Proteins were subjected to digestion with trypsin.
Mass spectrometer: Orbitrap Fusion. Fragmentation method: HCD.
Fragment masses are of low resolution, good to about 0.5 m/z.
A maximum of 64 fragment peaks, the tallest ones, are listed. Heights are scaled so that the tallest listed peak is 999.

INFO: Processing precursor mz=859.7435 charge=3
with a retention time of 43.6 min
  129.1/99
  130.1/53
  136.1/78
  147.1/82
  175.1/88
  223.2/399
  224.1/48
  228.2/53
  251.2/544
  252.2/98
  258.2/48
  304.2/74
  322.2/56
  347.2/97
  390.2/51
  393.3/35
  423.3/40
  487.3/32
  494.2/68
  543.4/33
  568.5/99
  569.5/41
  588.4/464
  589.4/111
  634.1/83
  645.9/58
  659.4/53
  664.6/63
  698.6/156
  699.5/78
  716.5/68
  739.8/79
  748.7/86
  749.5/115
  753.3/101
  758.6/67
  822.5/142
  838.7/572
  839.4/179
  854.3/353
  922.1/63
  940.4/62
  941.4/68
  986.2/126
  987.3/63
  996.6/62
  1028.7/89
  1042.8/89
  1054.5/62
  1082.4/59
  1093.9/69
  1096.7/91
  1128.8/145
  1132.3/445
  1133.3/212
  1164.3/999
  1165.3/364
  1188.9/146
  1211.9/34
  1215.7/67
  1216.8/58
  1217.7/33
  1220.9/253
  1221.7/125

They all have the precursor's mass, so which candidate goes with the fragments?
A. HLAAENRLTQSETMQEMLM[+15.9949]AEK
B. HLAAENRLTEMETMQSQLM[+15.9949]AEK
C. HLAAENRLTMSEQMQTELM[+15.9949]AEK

Option B: HLAAENRLTEMETMQSQLM[+15.9949]AEK. Series b and y, matched ions: 15 for A, 20 for B and 16 for C.

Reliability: 0.95
Annotated peaks:
  129.1 y1-H2O
  147.1 y1
  223.2 a2
  251.2 b2
  258.2 y2-H2O
  322.2 b3
  347.2 y3
  393.3 b4
  494.2 y4
  568.5 b10++
  634.1 b11++
  698.6 b12++
  748.7 b13++
  822.5 y7
  922.1 b16++
  986.2 b17++
  1028.7 y17++
  1042.8 b18++
  1128.8 y19++
  1164.3 y20++
  1220.9 y21++